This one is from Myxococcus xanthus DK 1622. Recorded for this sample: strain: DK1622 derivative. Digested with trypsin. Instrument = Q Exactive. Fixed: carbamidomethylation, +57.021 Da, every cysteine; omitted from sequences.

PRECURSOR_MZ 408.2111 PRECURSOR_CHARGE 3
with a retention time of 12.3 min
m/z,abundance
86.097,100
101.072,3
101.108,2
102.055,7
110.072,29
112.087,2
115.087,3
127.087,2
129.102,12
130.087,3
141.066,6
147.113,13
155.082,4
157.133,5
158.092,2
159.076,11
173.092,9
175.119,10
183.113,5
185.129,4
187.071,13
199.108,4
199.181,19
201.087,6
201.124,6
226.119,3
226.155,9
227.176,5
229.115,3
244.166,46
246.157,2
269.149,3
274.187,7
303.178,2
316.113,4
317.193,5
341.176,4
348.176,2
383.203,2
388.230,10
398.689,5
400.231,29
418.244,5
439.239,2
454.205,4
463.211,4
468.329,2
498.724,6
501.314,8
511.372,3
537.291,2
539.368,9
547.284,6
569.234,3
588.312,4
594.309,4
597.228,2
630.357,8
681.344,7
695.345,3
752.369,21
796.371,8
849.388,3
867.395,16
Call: ILAEDSGHPGAR
Estimated confidence: near certain
Runners-up: -
Modified residues: none; Molecular formula: C51H83N17O18; Matched intensity: 53%; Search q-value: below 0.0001; From protein: Adventurous gliding motility protein AgmK (agmK, Q1D2V1); Species: Myxococcus xanthus; Neutral mass: 1221.611 Da; Residues whose order the peaks leave open: none
Peak assignments: immonium L/I = 86.097, immonium E = 102.055, immonium H = 110.072, immonium R-NH3 = 112.087, PG-CO internal = 127.087, PG internal = 155.082, LA-CO internal = 157.133, y1-NH3 = 158.092, AE-CO internal = 173.092, y1 = 175.119, LA internal = 185.129, a2 = 199.181, AE internal = 201.087, PGA internal = 226.119, b2 = 227.176, y2 = 246.157, y5^2 = 269.149, y3 = 303.178, AED internal = 316.113, y7^2 = 341.176, y4-NH3 = 383.203, y8^2 = 398.689, y4 = 400.231, y9-H2O^2 = 454.205, y9^2 = 463.211, y10^2 = 498.724, y5 = 537.291, y6 = 594.309, y7 = 681.344, y8 = 796.371